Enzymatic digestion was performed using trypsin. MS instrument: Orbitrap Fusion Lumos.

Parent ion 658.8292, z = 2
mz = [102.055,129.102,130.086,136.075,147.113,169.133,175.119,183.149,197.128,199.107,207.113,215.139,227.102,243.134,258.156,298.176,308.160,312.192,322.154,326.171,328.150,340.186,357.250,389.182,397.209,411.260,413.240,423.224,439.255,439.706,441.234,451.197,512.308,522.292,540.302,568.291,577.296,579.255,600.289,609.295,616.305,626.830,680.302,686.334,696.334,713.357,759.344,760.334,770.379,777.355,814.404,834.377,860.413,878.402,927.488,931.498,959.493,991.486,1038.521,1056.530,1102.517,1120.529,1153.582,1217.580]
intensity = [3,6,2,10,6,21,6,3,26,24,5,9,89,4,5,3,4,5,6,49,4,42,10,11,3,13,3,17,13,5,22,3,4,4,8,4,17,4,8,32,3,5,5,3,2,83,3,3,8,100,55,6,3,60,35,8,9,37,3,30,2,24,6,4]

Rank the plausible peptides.
VPEITPTQEM[Oxidation]R (99%)

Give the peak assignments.
y6 = 777.355; internal PE = 227.102; y6-CH4SO = 713.357; y7 = 878.402; y7-CH4SO = 814.404; b3 = 326.171; internal PEI = 340.186; y8 = 991.486; y8-CH4SO = 927.488; y10++ = 609.295; y9-CH4SO = 1056.530; b2 = 197.128; y9 = 1120.529; internal TP = 199.107; internal PEIT = 441.234; a2 = 169.133; y10-CH4SO++ = 577.296; b4 = 439.255; a4 = 411.260; y6++ = 389.182; internal IT = 215.139; y10-H2O++ = 600.289; b5 = 540.302; y10-CH4SO = 1153.582; y1 = 175.119; y2 = 322.154; y7++ = 439.706; y5 = 680.302; precursor-CH4SO++ = 626.830; internal ITP = 312.192; y2-CH4SO = 258.156; b3-H2O = 308.160; b5-H2O = 522.292; a5 = 512.308; internal EI = 243.134; y10 = 1217.580; y4 = 579.255; a3 = 298.176; Imm-E = 102.055; internal ITPT = 413.240; y6-NH3 = 760.334; y6-H2O = 759.344; y3 = 451.197; y5-CH4SO = 616.305; y9-H2O = 1102.517